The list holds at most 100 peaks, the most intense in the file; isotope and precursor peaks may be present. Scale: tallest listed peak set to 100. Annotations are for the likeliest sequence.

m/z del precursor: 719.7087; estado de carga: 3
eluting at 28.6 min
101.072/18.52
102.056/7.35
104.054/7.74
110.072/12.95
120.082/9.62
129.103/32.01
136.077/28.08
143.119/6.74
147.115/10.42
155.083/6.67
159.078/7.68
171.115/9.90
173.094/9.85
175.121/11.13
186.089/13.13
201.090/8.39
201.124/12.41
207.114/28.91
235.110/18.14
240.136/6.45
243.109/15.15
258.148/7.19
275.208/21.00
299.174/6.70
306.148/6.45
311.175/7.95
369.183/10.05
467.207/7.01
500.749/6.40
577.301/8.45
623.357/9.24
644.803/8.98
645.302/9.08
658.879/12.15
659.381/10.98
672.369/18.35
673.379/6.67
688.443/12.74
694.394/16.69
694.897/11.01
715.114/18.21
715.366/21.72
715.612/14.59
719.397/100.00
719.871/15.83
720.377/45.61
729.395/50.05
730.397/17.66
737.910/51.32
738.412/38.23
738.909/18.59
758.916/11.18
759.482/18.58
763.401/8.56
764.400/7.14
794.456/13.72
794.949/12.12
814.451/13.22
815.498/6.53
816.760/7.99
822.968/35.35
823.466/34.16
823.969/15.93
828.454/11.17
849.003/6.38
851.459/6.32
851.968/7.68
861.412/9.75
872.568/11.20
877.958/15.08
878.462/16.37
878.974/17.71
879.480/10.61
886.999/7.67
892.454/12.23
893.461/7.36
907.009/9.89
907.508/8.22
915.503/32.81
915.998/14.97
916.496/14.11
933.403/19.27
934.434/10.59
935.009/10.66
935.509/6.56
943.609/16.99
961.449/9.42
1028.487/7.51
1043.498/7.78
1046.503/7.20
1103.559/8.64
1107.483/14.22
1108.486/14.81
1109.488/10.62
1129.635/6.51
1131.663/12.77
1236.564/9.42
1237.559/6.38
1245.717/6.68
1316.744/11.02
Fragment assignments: 729.395 y7; 915.503 y9; 101.072 immonium Q; 672.369 y6; 730.397 y7 iso1; 828.454 y8; 175.121 y1; 104.054 immonium M; 1028.487 b11; 102.056 immonium E; 1129.635 y11
Ranked matches:
#1 GMQATNTGGPITISVGPETLGR | 90%
Modified residues: none
Monoisotopic mass: 2156.0896 Da
Precursor error: +6.8 ppm
Intensity explained: 13%
Bonds covered: 6 of 21
Taxon: Acididesulfobacillus acetoxydans
Order not fixed by the main ion series: G1-I11, T12-I13, P17-G21
Likely interfering peptide: TPGVDMSTGSLGQGLSAANGMALAGKLDKK (4+), giving 147.115 y1; 275.208 y2; 688.443 y6; 759.482 y7; 933.403 b10; 1131.663 y11; 1316.744 y13

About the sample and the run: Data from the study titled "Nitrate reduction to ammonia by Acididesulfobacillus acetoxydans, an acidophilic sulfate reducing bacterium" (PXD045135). The specimen is from Acididesulfobacillus acetoxydans. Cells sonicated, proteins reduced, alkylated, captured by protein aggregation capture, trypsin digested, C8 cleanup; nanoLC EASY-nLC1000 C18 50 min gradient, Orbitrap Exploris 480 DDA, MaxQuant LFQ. Experimental condition: strain: DSM 29876; material: cells; medium: anoxic basal medium with glycerol and yeast extract; time: mid-exponential phase; treatment: nitrate as electron acceptor (20 mM nitrate). The protein sample was treated with trypsin for digestion. Acquisition details: instrument Orbitrap Exploris 480, fragmentation HCD.